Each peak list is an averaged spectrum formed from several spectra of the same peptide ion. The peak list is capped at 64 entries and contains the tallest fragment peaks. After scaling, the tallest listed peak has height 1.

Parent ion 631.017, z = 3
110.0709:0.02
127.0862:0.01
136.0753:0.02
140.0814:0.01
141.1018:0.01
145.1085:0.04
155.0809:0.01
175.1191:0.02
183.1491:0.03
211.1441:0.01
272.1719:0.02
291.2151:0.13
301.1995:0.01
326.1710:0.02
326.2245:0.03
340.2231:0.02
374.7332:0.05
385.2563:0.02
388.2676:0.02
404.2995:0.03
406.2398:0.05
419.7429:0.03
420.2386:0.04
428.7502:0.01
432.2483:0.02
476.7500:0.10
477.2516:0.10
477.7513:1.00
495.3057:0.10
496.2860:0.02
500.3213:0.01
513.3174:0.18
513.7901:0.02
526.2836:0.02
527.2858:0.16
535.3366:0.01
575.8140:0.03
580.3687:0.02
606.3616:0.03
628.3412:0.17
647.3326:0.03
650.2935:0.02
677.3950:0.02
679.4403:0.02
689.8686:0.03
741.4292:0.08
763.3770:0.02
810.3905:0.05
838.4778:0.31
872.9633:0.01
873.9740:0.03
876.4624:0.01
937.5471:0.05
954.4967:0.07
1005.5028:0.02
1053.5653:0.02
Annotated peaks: 175.1191: y1 +R, 272.1719: y2 +P, 385.2563: y3 +L, 513.3174: y4 +Q, 628.3412: y5 +D, 741.4292: y6 +L, 838.4778: y7 +P, 419.7429: y7^2, 937.5471: y8 +V, 580.3687: b2 +(itraq4)-YK(itraq4), 679.4403: b3 +V, 340.2231: b3^2, 420.2386: b4^2 +C(cam), 954.4967: b5 +D, 477.7513: b5^2, 1053.5653: b6 +V, 527.2858: b6^2, 575.8140: b7^2 +P, 689.8686: b9^2 +LD, 495.3057: y4-18, 496.2860: y4-17, 647.3326: y11-18^2, 183.1491: internal-PL-28, 211.1441: internal-PL, 326.1710: internal-PLD, 136.0753: imm Y, 145.1085: tag ion
Candidates, best first:
1) (itraq4)-YK(itraq4)VC(cam)DVPLDQLPR	almost certain, 99%
Modified residues: an iTRAQ 4-plex tag on the N-terminus, an iTRAQ 4-plex tag on K2 and carbamidomethylation on C4
Theoretical neutral mass: 1890.0277 Da
Share of listed intensity explained: 73%
Backbone bonds with an ion: 11 of 12

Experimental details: This sample is of Plasmodium falciparum origin. Fragmented by HCD.